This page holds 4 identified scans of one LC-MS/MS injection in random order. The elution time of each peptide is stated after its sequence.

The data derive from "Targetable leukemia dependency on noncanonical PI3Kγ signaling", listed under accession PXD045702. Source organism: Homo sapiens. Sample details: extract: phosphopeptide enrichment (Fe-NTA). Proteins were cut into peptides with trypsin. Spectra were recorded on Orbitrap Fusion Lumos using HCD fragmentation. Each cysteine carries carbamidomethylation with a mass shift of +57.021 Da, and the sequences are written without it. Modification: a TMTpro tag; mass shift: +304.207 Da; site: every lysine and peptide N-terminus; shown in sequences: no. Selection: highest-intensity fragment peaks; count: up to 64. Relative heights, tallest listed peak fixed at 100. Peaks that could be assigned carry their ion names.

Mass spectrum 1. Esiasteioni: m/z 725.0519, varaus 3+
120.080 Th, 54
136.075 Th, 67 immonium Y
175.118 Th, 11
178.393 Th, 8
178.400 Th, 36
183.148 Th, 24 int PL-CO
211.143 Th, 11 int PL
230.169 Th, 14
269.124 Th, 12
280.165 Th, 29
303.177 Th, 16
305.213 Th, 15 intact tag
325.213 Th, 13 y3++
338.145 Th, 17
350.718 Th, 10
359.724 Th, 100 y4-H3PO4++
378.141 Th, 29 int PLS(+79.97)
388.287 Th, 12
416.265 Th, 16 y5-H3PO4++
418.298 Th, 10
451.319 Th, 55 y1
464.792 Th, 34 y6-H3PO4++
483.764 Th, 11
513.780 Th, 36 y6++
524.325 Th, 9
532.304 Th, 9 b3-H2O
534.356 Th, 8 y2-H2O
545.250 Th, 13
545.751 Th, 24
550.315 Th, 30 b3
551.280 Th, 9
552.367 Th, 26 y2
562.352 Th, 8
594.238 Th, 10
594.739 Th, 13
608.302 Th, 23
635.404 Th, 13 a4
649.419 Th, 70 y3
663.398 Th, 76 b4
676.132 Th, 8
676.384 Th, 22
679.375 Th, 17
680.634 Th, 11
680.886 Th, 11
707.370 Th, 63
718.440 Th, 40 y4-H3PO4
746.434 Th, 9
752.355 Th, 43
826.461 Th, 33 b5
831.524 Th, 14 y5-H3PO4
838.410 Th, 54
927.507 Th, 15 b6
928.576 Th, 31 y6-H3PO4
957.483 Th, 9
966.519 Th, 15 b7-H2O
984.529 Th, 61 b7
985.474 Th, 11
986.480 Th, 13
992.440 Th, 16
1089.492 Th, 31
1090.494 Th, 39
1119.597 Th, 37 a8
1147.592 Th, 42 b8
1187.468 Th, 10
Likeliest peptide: GSTIYTGYPLS(+79.97)PTK (very strong)
Elution time: 69.1 minutes

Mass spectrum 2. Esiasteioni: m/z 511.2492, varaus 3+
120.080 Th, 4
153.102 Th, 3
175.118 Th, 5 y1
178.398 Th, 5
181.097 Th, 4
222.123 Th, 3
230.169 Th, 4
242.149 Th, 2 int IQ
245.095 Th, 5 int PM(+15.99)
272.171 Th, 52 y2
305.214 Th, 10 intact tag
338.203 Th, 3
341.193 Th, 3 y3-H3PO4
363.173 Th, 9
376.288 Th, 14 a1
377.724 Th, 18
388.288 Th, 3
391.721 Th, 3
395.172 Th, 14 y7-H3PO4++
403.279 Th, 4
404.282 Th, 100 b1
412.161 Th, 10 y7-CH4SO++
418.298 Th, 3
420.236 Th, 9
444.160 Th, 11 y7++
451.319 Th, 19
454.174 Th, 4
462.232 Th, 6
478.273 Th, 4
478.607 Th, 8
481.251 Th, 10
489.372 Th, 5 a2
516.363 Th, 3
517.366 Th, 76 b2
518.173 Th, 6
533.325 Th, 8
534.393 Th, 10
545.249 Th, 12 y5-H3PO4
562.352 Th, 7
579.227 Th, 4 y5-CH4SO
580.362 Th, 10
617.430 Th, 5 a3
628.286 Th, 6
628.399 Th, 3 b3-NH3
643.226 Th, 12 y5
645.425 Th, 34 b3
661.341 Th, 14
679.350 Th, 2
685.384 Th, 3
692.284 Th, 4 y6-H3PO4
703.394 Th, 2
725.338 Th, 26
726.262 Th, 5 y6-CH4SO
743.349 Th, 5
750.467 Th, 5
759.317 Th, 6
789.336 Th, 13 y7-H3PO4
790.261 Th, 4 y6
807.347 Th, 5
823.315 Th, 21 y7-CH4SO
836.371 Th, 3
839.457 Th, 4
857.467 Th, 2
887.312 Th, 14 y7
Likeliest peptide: VIQPM(+15.99)GM(+15.99)S(+79.97)PR (very strong)
Elution time: 53.6 minutes

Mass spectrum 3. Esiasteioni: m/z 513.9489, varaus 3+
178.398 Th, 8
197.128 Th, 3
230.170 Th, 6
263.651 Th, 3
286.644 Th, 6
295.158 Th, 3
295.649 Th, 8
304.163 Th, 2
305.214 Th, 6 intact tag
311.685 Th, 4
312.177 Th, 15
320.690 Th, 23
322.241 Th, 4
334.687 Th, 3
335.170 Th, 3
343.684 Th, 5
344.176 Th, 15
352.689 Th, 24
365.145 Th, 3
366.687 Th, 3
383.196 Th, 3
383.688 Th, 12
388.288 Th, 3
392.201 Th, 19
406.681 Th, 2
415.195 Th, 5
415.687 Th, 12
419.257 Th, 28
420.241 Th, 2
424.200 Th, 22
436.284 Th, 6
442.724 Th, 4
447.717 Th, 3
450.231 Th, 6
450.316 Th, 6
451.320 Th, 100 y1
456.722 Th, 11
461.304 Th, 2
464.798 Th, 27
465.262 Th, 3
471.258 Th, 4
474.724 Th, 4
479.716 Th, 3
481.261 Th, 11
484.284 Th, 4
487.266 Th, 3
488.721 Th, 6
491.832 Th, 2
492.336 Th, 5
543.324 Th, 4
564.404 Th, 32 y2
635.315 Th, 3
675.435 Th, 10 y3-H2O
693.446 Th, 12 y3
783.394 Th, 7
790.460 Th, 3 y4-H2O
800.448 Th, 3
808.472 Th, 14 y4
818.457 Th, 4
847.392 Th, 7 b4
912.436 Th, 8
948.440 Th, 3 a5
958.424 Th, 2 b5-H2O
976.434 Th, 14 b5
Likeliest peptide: S(+79.97)FLDELK (strong)
Elution time: 42.1 minutes

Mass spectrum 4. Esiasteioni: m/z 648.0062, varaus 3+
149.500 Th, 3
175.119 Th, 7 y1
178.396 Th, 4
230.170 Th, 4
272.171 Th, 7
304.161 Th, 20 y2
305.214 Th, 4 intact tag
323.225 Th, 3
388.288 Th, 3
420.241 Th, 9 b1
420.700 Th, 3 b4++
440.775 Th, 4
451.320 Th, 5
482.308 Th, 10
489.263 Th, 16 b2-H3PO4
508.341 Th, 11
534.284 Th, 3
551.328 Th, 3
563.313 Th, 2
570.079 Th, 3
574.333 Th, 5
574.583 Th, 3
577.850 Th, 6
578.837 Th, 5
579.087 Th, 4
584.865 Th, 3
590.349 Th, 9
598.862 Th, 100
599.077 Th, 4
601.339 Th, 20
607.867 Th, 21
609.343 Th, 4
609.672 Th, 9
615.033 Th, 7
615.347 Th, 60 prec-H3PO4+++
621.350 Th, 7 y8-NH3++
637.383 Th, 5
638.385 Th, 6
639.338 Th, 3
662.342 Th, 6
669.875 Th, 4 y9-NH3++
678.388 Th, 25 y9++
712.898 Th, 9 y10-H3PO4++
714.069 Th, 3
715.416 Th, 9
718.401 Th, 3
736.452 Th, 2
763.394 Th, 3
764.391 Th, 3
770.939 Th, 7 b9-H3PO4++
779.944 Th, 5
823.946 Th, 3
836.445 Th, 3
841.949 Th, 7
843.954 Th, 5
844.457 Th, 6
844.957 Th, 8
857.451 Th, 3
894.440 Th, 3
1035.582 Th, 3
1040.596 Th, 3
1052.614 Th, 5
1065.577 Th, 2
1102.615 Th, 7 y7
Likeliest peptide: DS(+79.97)PRPGKPDER (very strong)
Elution time: 13.3 minutes